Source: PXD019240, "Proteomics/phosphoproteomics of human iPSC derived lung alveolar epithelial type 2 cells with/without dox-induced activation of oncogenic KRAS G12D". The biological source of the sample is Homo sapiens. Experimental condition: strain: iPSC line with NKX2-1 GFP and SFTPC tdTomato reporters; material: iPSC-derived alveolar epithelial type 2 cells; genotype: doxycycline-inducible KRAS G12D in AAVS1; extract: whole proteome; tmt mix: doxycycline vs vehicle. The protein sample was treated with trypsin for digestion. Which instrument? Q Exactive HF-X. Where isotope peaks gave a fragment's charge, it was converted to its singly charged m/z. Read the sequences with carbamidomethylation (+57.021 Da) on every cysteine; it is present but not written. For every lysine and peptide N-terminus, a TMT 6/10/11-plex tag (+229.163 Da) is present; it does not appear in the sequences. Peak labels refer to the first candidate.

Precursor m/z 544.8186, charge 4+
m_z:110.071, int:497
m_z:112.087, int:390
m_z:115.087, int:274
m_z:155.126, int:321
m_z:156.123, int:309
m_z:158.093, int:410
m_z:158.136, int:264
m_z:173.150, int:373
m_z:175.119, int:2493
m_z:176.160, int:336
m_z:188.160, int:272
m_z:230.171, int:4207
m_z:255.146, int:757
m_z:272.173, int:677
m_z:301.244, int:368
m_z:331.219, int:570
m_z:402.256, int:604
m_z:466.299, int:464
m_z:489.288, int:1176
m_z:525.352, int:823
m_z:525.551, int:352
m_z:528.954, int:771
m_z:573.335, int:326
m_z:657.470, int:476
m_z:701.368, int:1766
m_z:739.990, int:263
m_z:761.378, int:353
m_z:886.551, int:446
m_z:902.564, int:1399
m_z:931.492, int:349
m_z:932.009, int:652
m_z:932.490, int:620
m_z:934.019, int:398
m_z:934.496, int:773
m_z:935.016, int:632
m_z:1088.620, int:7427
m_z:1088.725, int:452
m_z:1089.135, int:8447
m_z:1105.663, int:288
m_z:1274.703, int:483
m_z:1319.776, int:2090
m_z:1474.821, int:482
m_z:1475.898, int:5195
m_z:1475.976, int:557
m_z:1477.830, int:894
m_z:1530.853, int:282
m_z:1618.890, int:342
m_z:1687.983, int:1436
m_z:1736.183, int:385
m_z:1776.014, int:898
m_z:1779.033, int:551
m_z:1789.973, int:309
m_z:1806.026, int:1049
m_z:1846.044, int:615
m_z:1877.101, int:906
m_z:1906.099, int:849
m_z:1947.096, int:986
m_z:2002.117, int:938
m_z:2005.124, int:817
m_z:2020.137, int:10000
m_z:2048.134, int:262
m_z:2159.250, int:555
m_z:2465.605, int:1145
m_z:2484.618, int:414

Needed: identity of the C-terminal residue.
Residue: arginine (R).

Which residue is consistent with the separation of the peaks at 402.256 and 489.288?
The spacing of 87.032 matches serine (S), whose residue mass is 87.032.

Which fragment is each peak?
112.087 → Imm-R-17
158.093 → y(1)-17
175.119 → y(1)
230.171 → cleaved tag
255.146 → y(2)-17
272.173 → y(2)
331.219 → b(1)
402.256 → b(2)
489.288 → b(3)
573.335 → b(7)^2
701.368 → b(5)
902.564 → y(6)
1274.703 → b(8)
1475.898 → y(9)
1687.983 → y(11)
1806.026 → b(11)
1846.044 → y(13)

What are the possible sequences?
TASPDSKESSKVPR (0.99)

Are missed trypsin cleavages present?
Cleavage did not occur after K7 and K11; the total is 2.